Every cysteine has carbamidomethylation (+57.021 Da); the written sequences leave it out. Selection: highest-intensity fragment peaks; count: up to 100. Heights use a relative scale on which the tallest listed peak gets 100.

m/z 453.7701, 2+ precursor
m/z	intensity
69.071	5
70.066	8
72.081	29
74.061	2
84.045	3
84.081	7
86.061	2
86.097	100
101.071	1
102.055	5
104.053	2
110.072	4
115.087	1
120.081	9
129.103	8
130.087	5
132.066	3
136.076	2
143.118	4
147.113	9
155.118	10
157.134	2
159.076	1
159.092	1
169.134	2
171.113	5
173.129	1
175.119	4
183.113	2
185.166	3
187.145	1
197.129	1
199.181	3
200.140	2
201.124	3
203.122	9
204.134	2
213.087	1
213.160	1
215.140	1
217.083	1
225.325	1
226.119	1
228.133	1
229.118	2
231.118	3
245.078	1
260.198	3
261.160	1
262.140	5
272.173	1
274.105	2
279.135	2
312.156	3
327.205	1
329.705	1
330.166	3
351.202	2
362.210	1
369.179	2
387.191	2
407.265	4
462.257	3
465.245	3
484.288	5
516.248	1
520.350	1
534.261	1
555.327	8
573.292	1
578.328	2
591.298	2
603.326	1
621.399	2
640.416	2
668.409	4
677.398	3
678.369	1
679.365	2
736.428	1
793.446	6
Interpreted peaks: 74.061 -> imm T | 84.081 -> imm K-NH3 | 86.097 -> imm L/I | 120.081 -> imm F | 129.103 -> y1-H2O | 130.087 -> y1-NH3 | 143.118 -> a2 | 147.113 -> y1 | 171.113 -> b2 | 187.145 -> int. TL-CO | 197.129 -> int. TL-H2O | 215.140 -> int. TL | 217.083 -> int. DT | 260.198 -> y2 | 261.160 -> int. LF | 274.105 -> int. GDT | 312.156 -> int. DTL-H2O | 330.166 -> int. DTL | 362.210 -> int. TLF | 369.179 -> b4-H2O | 387.191 -> b4 | 407.265 -> y3 | 520.350 -> y4 | 621.399 -> y5 | 736.428 -> y6 | 793.446 -> y7
Proposed sequence: IGDTLFLK [very strong]
PTMs: none
Elemental formula: C43H71N9O12
Theoretical neutral mass: 905.5222 Da
Error: +3.8 ppm
Intensity explained: 52%
Cleavages seen: 7 of 7
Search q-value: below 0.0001
Protein: Lipoprotein (OGH68_24075, A0ABY6IE79)
Protein positions: 103-110
Organism: Streptomyces peucetius
Order not fixed by the main ion series: none
Likely co-fragmented peptide: VMVLNFGK (2+), giving 204.134 -> y2 | 231.118 -> b2 | 351.202 -> y3 | 465.245 -> y4 | 578.328 -> y5 | 677.398 -> y6

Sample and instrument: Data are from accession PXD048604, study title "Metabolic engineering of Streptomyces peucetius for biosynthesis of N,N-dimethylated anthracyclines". Species sampled: Streptomyces peucetius subsp. caesius. Digestion enzyme: trypsin. Instrument = Q Exactive HF; fragmentation = HCD.